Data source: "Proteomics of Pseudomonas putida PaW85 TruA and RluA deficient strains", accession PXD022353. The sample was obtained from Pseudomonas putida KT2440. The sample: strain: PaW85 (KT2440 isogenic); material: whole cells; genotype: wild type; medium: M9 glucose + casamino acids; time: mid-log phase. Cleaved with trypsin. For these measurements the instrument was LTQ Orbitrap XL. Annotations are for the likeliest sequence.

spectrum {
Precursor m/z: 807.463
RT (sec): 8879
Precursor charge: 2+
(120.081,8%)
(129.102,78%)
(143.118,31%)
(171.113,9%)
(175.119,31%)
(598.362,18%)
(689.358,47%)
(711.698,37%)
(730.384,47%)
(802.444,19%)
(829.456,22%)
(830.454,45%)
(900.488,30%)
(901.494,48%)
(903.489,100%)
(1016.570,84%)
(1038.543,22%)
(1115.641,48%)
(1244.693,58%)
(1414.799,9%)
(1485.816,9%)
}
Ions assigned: {"y1+ +R": 175.119, "y7+": 689.358, "y8+ +I": 802.444, "y9+ +T": 903.489, "y10+ +I": 1016.570, "y11+ +V": 1115.641, "y12+ +E": 1244.693, "y14+ +GI": 1414.799, "y15+ +A": 1485.816, "b6+": 598.362, "internal-GI-CO": 143.118, "internal-GI": 171.113}
Putative IDs:
1) KAGIEVITISAGELGR [firm, 99%]
Modified residues: none
Intensity explained: 58%
Backbone bonds with an ion: 9 of 15
Protein's organism: Pseudomonas putida